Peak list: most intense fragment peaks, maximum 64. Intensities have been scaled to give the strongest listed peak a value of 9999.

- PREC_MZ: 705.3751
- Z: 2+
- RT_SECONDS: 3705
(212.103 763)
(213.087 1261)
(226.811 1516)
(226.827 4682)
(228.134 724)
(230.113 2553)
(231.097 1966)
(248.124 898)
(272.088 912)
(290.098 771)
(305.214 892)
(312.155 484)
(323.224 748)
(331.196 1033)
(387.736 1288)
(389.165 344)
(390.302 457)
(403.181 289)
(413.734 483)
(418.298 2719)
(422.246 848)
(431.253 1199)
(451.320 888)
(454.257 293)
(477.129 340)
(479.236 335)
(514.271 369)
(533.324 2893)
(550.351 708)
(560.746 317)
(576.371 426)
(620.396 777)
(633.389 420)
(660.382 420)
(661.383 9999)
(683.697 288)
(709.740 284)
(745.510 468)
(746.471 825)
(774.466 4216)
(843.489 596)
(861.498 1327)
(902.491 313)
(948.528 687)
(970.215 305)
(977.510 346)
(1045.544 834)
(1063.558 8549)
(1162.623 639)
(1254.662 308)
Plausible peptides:
#1 [TMTpro]-IDQLSSDVQT (very strong, 99%)
Explained intensity: 67%; Backbone bonds with an ion: 8 of 9; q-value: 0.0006
Ions assigned: 228.134 = int. VQ, 230.113 = y2-H2O, 231.097 = y2-NH3, 248.124 = y2, 272.088 = int. SSD-H2O, 290.098 = int. SSD, 305.214 = cleaved tag, 389.165 = int. SSDV, 390.302 = a1, 403.181 = int. LSSD, 418.298 = b1, 533.324 = b2, 633.389 = a3, 661.383 = b3, 746.471 = a4, 774.466 = b4, 843.489 = b5-H2O, 861.498 = b5, 948.528 = b6, 1045.544 = b7-H2O, 1063.558 = b7, 1162.623 = b8

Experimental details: Digested with trypsin. MS instrument: Orbitrap Fusion Lumos.